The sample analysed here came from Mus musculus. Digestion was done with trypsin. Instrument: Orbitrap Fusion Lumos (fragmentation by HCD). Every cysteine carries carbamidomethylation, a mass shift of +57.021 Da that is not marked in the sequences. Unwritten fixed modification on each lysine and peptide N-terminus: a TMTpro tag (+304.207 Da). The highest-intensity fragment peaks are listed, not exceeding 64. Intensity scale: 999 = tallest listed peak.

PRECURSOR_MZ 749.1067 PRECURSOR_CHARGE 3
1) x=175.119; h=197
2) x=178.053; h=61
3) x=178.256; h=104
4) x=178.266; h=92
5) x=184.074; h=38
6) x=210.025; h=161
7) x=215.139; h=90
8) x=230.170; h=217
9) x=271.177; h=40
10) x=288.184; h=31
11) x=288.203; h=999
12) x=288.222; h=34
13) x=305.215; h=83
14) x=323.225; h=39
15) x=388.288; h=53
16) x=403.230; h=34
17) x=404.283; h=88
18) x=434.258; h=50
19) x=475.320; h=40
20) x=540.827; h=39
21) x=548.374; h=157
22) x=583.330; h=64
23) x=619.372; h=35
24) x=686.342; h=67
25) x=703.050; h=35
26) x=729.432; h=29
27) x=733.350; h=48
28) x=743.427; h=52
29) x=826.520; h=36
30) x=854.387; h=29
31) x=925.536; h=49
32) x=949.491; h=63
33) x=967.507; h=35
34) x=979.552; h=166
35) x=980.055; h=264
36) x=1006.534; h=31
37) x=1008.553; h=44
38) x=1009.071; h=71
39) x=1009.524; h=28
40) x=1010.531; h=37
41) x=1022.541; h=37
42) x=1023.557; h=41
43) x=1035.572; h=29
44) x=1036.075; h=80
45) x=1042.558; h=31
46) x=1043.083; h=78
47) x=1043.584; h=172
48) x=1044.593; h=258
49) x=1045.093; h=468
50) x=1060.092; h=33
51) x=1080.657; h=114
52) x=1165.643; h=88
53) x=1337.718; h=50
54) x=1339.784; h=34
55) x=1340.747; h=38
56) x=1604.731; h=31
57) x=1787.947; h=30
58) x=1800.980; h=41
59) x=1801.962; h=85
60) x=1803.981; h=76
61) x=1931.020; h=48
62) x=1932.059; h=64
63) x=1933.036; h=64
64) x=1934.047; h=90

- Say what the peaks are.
  y(1) +R = 175.12 | y(2) +L = 288.20 | y(3) +D = 403.23 | y(6) +SNE = 733.35 | y(7) +K = 1165.64 | y(7)++ = 583.33 | b(1) +E = 434.26 | b(4) +KVD = 1080.66 | b(4)++ = 540.83 | b(9)++ = 979.55 | y(2)-NH3 = 271.18 | p-NH3+++ = 743.43 | whole tag = 305.22 | b(9)++ isotope = 980.06

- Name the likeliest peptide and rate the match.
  {"EKVDKSNEDLR": "99%"}